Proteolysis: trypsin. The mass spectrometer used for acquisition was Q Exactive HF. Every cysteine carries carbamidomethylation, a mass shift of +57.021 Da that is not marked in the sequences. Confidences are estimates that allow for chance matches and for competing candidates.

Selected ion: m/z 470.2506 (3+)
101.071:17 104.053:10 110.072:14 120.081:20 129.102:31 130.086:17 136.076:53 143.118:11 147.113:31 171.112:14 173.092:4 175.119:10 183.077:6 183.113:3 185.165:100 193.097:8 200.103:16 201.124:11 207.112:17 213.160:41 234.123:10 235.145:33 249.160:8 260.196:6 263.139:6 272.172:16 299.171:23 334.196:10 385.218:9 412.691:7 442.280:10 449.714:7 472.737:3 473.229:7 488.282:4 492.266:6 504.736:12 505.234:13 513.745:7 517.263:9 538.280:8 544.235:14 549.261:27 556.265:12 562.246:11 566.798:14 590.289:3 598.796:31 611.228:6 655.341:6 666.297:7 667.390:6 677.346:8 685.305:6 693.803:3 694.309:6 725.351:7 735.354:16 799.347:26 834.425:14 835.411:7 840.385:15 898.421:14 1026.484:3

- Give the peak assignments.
  m/z 185.165: a(2)
m/z 213.160: b(2)
m/z 598.796: y(10)(2+)
m/z 549.261: y(9)(2+)
m/z 799.347: y(6)
m/z 299.171: internal-VAQ
m/z 101.071: Imm-Q
m/z 735.354: y(6)-CH4SO
m/z 272.172: y(2)
m/z 898.421: y(7)
m/z 566.798: y(10)-CH4SO(2+)
m/z 834.425: y(7)-CH4SO
m/z 110.072: Imm-H
m/z 505.234: y(8)-NH3(2+)
m/z 556.265: y(4)
m/z 504.736: y(8)-H2O(2+)
m/z 175.119: y(1)
m/z 104.053: Imm-M
m/z 517.263: y(9)-CH4SO(2+)
m/z 449.714: y(7)(2+)
m/z 513.745: y(8)(2+)
m/z 685.305: y(5)
m/z 492.266: y(4)-CH4SO
m/z 655.341: y(11)(2+)
m/z 1026.484: y(8)

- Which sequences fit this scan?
  VIVAQVNEHM(ox)PR
Reliability: near certain
Alternative assignments: -

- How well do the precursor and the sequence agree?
  Taking 470.2504 as the calculated m/z, the error equals +0.5 ppm.